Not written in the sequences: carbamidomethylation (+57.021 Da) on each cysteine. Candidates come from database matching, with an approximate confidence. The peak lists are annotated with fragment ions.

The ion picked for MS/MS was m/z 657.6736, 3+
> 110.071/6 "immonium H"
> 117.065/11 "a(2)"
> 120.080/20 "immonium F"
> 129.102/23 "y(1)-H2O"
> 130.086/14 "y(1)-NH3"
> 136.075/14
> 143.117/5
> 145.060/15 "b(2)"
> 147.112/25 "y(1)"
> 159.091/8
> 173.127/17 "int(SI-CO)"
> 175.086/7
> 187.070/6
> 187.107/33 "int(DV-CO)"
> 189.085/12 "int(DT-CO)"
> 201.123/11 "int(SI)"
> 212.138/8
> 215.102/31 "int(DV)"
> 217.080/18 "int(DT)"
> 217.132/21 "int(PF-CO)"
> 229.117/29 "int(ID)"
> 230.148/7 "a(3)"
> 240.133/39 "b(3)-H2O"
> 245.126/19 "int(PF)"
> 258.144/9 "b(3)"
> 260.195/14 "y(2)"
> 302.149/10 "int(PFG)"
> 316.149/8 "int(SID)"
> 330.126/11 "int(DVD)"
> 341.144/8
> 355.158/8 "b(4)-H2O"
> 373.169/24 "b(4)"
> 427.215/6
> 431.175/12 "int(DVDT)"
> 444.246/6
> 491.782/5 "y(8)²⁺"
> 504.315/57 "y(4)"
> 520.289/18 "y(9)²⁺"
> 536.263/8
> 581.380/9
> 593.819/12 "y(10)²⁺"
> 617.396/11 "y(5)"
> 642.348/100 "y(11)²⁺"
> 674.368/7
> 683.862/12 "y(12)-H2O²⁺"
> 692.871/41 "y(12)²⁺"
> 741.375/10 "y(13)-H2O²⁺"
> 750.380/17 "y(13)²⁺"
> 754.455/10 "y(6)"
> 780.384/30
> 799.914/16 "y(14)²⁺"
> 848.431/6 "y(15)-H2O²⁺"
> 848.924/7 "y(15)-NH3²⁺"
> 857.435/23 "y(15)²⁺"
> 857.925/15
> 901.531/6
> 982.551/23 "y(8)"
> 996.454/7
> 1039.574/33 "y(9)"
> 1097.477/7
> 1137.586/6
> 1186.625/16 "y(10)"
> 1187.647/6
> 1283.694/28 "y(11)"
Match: GSIDVDTPFGPMHLPFLK (99%)
Molecular formula: C92H139N21O25S; Calculated mass: 1969.9972 Da; Precursor mass error: +0.9 ppm; Backbone bonds with an ion: 14 of 17; Measured neutral mass: 1969.999 Da; Stretches of unproven order: G1-S2, P11-M12, P15-F16

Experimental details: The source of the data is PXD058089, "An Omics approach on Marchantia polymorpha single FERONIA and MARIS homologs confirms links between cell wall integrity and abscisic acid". Sampled organism(s): Marchantia polymorpha. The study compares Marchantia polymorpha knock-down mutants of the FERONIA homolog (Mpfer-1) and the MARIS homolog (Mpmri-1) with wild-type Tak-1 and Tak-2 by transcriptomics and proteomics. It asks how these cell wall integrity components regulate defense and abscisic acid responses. Experimental condition: run type: fraction series; material: thallus with rhizoids; pooled conditions: Tak-1, Tak-2, Mpfer-1, Mpmri-1; extract: strong cation exchange fractionation; fraction: SCX fraction 8. Enzyme used for proteolysis: trypsin. Fragmentation by HCD; spectra measured on Q Exactive Plus.